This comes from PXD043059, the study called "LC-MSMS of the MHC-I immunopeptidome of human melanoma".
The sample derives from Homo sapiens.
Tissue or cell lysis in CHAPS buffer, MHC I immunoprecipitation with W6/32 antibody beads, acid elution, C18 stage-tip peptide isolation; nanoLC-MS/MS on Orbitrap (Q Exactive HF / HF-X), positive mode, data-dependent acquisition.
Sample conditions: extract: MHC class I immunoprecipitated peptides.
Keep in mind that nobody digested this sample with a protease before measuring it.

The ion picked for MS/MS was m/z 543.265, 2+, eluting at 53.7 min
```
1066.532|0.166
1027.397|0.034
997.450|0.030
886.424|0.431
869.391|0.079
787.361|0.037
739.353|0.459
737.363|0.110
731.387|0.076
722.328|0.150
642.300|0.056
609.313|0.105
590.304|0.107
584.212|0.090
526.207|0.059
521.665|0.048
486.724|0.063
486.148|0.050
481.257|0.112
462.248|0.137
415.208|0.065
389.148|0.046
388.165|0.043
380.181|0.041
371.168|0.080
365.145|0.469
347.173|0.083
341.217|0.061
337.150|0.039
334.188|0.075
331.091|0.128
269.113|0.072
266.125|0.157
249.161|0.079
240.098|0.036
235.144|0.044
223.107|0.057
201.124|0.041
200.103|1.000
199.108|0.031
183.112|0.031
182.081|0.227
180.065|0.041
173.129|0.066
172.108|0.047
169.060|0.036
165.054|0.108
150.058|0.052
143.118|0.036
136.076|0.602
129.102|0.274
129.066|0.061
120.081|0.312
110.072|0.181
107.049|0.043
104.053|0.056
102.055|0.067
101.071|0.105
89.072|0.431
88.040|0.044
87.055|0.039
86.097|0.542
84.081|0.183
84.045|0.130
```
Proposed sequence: AQFPVHQQM
Posterior probability: 99%
Lower-ranked matches: -
Modifications: none
Elemental formula: C48H72N14O13S
Calculated mass: 1084.5124 Da
Backbone bonds with an ion: 4 of 8
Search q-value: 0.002
Taxon: Homo sapiens
Neutral mass: 1084.515 Da
Residues the ladder does not order: A1-Q2, V5-Q8
Annotated peaks:
84.045 → Imm-Q-NH3
101.071 → Imm-Q
104.053 → Imm-M
110.072 → Imm-H
120.081 → Imm-F
150.058 → y1
172.108 → a2
200.103 → b2
334.188 → internal PVH
347.173 → b3
388.165 → y3-H2O
389.148 → y3-NH3
462.248 → internal PVHQ
481.257 → internal FPVH
526.207 → y4-NH3
590.304 → internal PVHQQ
642.300 → y5
722.328 → y6-NH3
739.353 → y6
869.391 → y7-NH3
886.424 → y7
997.450 → y8-NH3